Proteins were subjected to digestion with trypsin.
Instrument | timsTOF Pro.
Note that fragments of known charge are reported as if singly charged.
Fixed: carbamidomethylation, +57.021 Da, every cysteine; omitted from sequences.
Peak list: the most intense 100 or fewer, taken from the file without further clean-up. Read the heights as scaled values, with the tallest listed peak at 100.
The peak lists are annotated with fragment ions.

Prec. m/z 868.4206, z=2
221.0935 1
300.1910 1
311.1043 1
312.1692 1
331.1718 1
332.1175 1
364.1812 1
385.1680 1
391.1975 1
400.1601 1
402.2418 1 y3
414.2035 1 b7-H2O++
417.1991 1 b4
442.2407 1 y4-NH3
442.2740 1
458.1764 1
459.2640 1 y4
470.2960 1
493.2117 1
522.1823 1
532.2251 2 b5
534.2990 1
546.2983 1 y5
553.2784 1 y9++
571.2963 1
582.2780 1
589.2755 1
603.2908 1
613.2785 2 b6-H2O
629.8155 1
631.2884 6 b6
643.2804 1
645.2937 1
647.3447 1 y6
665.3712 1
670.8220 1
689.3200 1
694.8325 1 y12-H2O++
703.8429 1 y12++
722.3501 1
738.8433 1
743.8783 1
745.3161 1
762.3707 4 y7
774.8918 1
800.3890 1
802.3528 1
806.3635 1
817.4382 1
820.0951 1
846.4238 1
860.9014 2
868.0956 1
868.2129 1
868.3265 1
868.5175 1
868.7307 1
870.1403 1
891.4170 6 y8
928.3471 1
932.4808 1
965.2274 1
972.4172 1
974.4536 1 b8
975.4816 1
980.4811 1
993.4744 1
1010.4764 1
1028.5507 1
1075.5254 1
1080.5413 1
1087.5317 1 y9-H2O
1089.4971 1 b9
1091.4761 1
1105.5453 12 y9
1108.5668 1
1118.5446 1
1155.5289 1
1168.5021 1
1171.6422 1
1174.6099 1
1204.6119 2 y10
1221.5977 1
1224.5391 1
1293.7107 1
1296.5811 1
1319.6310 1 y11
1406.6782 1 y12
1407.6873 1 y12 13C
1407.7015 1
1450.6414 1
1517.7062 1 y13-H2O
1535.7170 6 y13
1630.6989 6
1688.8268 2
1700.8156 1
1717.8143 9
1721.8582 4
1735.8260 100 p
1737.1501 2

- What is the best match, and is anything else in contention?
  SLESDVK[+86.0368]EDTSGNLR [0.90]

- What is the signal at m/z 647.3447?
  The m/z 647.3447 peak is y6, meaning the last 6 residues (TSGNLR), charge 1+.

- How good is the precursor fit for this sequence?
  We calculate m/z 868.4209, so the error is -0.3 ppm.